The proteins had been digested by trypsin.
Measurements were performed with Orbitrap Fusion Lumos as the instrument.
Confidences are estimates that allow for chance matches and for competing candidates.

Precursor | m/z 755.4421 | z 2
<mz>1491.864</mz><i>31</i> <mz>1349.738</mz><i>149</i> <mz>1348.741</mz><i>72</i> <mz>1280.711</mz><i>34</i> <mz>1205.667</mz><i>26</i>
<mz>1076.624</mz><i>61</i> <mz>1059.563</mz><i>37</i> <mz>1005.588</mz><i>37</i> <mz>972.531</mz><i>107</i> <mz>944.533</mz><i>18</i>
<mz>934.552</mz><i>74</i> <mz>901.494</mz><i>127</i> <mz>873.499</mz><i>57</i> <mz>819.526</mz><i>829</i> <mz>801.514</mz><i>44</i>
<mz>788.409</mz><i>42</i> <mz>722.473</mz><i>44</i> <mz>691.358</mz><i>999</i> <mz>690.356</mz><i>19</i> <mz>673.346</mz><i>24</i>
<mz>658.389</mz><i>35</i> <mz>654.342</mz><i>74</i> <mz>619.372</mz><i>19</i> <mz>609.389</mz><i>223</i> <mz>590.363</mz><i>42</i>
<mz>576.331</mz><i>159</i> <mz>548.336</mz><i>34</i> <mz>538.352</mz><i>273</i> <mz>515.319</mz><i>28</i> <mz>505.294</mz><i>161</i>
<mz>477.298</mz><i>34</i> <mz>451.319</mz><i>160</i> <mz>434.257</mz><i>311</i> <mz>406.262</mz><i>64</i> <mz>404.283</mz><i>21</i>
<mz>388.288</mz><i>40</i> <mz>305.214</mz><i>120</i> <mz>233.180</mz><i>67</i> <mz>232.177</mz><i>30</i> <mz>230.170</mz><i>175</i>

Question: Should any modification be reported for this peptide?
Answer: Yes, the peptide bears a TMTpro tag on the N-terminus and a TMTpro tag on K9.

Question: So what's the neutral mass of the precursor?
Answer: Applying (m/z − 1.00728) × 2 yields 1508.870 Da.

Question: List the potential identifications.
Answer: [TMTpro]-EAADPLASK[TMTpro]
Match confidence: almost certain

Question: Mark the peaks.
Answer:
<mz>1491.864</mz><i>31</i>[n/a] <mz>1349.738</mz><i>149</i>[n/a] <mz>1348.741</mz><i>72</i>[n/a] <mz>1280.711</mz><i>34</i>[n/a] <mz>1205.667</mz><i>26</i>[n/a]
<mz>1076.624</mz><i>61</i>[y8] <mz>1059.563</mz><i>37</i>[b8] <mz>1005.588</mz><i>37</i>[y7] <mz>972.531</mz><i>107</i>[b7] <mz>944.533</mz><i>18</i>[a7]
<mz>934.552</mz><i>74</i>[y6] <mz>901.494</mz><i>127</i>[b6] <mz>873.499</mz><i>57</i>[a6] <mz>819.526</mz><i>829</i>[y5] <mz>801.514</mz><i>44</i>[y5-H2O]
<mz>788.409</mz><i>42</i>[b5] <mz>722.473</mz><i>44</i>[y4] <mz>691.358</mz><i>999</i>[b4] <mz>690.356</mz><i>19</i>[n/a] <mz>673.346</mz><i>24</i>[b4-H2O]
<mz>658.389</mz><i>35</i>[n/a] <mz>654.342</mz><i>74</i>[n/a] <mz>619.372</mz><i>19</i>[n/a] <mz>609.389</mz><i>223</i>[y3] <mz>590.363</mz><i>42</i>[n/a]
<mz>576.331</mz><i>159</i>[b3] <mz>548.336</mz><i>34</i>[a3] <mz>538.352</mz><i>273</i>[y2] <mz>515.319</mz><i>28</i>[n/a] <mz>505.294</mz><i>161</i>[b2]
<mz>477.298</mz><i>34</i>[a2] <mz>451.319</mz><i>160</i>[y1] <mz>434.257</mz><i>311</i>[b1] <mz>406.262</mz><i>64</i>[a1] <mz>404.283</mz><i>21</i>[n/a]
<mz>388.288</mz><i>40</i>[n/a] <mz>305.214</mz><i>120</i>[tag ion] <mz>233.180</mz><i>67</i>[n/a] <mz>232.177</mz><i>30</i>[n/a] <mz>230.170</mz><i>175</i>[n/a]